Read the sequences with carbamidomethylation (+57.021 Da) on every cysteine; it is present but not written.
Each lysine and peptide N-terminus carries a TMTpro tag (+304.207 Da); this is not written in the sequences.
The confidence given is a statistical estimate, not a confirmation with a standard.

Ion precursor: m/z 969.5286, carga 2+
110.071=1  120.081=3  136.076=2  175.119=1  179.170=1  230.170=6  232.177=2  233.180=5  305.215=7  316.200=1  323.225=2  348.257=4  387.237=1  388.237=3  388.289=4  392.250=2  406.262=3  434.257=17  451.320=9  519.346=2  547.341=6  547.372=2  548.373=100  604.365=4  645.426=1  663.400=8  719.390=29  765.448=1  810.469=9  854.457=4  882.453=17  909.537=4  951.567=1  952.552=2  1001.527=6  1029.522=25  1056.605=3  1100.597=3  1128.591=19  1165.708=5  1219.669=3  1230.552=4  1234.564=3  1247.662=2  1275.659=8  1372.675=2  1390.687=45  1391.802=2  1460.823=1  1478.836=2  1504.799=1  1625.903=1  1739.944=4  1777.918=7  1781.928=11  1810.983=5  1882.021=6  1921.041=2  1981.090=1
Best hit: ELGDYFVFDPK, probability 0.99
Mods: only the fixed ones | Molecular formula: C80[13C]14H138N14[15N]4O25 | Calculated mass: 1937.0432 Da | Intensity explained: 78% | Bonds covered: 10 of 10 | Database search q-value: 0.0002 | Measured neutral mass: 1937.043 Da | Order not shown by the fragments: none
Ion assignments: 548.373 -> y(2)+, 1390.687 -> b(9)+, 719.390 -> b(4)+, 1029.522 -> b(6)+, 1128.591 -> b(7)+, 882.453 -> b(5)+, 434.257 -> b(1)+, 451.320 -> y(1)+, 810.469 -> y(4)+, 1275.659 -> b(8)+, 663.400 -> y(3)+, 305.215 -> intact tag, 1001.527 -> a(6)+, 547.341 -> b(2)+, 854.457 -> a(5)+, 604.365 -> b(3)+, 909.537 -> y(5)+, 1219.669 -> y(7)+, 120.081 -> F immonium, 406.262 -> a(1)+, 1100.597 -> a(7)+, 1056.605 -> y(6)+, 136.076 -> Y immonium, 1372.675 -> b(9)-H2O+, 519.346 -> a(2)+, 1247.662 -> a(8)+, 1504.799 -> y(10)+

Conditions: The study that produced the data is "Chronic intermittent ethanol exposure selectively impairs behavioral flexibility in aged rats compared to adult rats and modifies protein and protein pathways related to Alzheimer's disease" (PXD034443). Source organism: Rattus norvegicus. Sample conditions: material: hippocampus; time: aged (70 weeks old at start); tmt mix: ethanol gavage and water gavage rats; fraction: 4. Digestion: trypsin. Mass spectrometer used: Q Exactive HF.